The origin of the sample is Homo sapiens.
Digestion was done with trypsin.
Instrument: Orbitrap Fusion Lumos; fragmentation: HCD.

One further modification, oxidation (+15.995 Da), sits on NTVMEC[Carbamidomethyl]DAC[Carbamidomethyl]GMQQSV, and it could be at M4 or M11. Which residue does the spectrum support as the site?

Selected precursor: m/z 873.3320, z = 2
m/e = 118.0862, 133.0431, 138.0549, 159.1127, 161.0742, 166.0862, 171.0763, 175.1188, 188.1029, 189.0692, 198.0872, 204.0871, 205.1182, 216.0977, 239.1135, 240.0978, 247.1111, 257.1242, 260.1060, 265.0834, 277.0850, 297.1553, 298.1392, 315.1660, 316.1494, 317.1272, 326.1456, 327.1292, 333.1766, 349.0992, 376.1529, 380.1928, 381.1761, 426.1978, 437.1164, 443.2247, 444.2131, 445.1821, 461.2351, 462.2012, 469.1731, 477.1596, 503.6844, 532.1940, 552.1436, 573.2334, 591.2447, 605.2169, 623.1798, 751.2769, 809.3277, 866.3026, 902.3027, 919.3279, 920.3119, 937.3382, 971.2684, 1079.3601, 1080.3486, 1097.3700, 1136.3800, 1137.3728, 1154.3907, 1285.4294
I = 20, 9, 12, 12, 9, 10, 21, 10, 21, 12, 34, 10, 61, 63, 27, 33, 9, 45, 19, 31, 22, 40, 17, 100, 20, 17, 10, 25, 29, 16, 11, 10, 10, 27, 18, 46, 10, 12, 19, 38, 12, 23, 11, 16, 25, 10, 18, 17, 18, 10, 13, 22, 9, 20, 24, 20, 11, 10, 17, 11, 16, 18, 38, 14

The site is M4, and the peptide is written NTVM[Oxidation]EC[Carbamidomethyl]DAC[Carbamidomethyl]GMQQSV. It is M4, and not M11, that fits b4 at 462.2012, b7 at 866.3026 and b8 at 937.3382.

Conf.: confident, 99%
Peaks accounted for: y1 (118.0862) | y2 (205.1182) | y3 (333.1766) | y4 (461.2351) | y7 (809.3277) | b2 (216.0977) | b3 (315.1660) | b4 (462.2012) | b5 (591.2447) | b6 (751.2769) | b7 (866.3026) | b8 (937.3382) | b9 (1097.3700) | b10 (1154.3907) | b11 (1285.4294) | y3-NH3 (316.1494) | y4-H2O (443.2247) | y4-NH3 (444.2131) | b2-H2O (198.0872) | b3-H2O (297.1553) | b3-NH3 (298.1392) | b5-H2O (573.2334) | b8-H2O (919.3279) | b8-NH3 (920.3119) | b9-H2O (1079.3601) | b9-NH3 (1080.3486) | b10-H2O (1136.3800) | b10-NH3 (1137.3728) | a2 (188.1029) | internal GM-CO (161.0742) | internal GM (189.0692) | internal VM[Oxidation] (247.1111) | internal QQ (257.1242) | internal MQ (260.1060) | internal M[Oxidation]E (277.0850) | internal GMQ (317.1272) | internal C[Carbamidomethyl]GM (349.0992) | internal VM[Oxidation]E (376.1529) | internal M[Oxidation]EC[Carbamidomethyl] (437.1164) | internal C[Carbamidomethyl]GMQ (477.1596) | internal M[Oxidation]EC[Carbamidomethyl]D (552.1436) | C(cam) immonium (133.0431)